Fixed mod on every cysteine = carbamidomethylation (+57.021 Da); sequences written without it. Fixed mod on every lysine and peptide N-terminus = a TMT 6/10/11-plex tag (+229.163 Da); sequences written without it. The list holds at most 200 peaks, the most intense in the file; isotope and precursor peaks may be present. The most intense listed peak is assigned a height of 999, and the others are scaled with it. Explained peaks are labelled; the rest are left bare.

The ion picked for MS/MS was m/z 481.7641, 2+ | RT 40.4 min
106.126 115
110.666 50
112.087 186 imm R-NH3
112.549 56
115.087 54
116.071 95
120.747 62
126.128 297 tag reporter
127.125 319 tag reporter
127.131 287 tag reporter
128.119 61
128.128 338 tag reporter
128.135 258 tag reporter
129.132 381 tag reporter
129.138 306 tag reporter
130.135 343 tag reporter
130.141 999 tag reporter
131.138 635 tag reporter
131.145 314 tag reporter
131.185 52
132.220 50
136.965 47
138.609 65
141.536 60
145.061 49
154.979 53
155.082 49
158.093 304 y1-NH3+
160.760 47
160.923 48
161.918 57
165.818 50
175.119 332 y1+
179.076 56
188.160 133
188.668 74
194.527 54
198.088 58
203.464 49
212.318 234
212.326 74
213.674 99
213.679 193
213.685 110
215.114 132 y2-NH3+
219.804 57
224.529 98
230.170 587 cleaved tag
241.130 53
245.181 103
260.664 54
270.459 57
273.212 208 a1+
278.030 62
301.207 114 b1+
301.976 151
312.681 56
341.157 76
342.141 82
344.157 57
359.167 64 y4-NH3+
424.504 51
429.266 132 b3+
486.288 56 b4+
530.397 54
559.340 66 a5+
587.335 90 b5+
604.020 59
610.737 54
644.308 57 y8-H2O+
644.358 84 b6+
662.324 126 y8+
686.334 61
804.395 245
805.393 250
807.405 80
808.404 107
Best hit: AAGGTGSGR, 0.99
Chemical formula: C35[13C]4H68N13[15N]O14 | Precursor mass error: -0.8 ppm | Explained intensity: 63% | Source protein: LD45195p (Non2, Q9VZY0) | Neutral mass: 961.514 Da

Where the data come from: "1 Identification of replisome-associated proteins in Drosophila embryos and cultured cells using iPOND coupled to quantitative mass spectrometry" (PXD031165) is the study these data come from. The sample analysed here came from Drosophila melanogaster. Proteolysis was carried out with trypsin. The data were collected using HCD fragmentation.